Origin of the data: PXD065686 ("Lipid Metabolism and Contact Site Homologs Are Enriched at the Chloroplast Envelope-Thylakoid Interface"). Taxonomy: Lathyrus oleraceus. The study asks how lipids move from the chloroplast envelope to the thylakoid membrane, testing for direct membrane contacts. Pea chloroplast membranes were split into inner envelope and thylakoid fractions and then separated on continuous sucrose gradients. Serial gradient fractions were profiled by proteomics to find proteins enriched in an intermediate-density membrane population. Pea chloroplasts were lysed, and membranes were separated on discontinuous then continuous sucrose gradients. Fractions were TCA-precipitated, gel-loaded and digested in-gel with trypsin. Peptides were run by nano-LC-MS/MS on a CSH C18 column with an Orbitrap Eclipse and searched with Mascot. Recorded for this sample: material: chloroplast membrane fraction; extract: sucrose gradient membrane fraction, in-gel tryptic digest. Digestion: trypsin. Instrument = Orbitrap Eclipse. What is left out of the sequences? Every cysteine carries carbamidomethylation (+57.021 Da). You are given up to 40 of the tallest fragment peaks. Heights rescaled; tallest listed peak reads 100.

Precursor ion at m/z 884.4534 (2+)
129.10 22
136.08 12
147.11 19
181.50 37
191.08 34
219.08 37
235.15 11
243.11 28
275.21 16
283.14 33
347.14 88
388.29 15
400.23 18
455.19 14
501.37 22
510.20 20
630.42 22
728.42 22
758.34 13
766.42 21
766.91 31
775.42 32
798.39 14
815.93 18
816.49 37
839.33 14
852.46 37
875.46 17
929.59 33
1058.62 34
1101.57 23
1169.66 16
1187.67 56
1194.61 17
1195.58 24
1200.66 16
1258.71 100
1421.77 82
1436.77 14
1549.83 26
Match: M(ox)AQYAEELWELLKK (confidence 99%)
Theoretical neutral mass: 1766.8913 Da; Explained intensity: 72%; Bond coverage: 12 of 13; Measured neutral mass: 1766.892 Da
Peak assignments:
y1	147.11
y2	275.21
y3	388.29
y4	501.37
y5	630.42
y6	816.49
y7	929.59
y8	1058.62
y9	1187.67
y10	1258.71
y11	1421.77
y12	1549.83
y12++	775.42
b2	219.08
b3	347.14
b4	510.20
b7	839.33
y1-H2O	129.10
y9-H2O	1169.66
y12-H2O++	766.42
y12-NH3++	766.91
b3-CH4SO	283.14
a2	191.08
Imm-Y	136.08